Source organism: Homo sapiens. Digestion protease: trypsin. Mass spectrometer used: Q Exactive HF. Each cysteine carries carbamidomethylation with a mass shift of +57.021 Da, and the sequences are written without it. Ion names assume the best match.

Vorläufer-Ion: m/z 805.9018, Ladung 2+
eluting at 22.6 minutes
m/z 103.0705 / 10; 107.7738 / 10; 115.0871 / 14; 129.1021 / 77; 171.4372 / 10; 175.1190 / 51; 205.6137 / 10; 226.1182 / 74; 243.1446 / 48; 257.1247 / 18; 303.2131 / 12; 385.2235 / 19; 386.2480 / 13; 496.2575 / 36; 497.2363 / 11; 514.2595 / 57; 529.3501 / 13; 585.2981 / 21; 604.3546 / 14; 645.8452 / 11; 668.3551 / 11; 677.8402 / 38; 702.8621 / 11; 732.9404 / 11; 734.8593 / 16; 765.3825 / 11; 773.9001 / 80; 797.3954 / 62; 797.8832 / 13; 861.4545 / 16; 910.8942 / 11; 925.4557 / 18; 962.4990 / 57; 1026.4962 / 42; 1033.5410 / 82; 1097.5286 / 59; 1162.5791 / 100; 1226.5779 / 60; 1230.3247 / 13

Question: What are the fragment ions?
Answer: 175.1190 is y1+ +R, 303.2131 is y2+ +K, 668.3551 is y5+ +AFM[+15.9949], 797.3954 is y6+ +E, 925.4557 is y7+ +Q, 1026.4962 is y8+ +T, 1097.5286 is y9+ +A, 1226.5779 is y10+ +E, 677.8402 is y11++ +K, 734.8593 is y12++ +N, 257.1247 is b3+ +AAN, 385.2235 is b4+ +K, 514.2595 is b5+ +E, 585.2981 is b6+ +A, 386.2480 is y3-CH4SO+, 604.3546 is y5-CH4SO+, 861.4545 is y7-CH4SO+, 962.4990 is y8-CH4SO+, 1033.5410 is y9-CH4SO+, 1162.5791 is y10-CH4SO+, 645.8452 is y11-CH4SO++, 702.8621 is y12-CH4SO++, 496.2575 is b5-H2O+, 497.2363 is b5-NH3+, 115.0871 is a2+, 773.9001 is precursor-CH4SO++, 243.1446 is internal NK

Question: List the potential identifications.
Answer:
  AANKEATQEAFM[+15.9949]KR - confident, 99%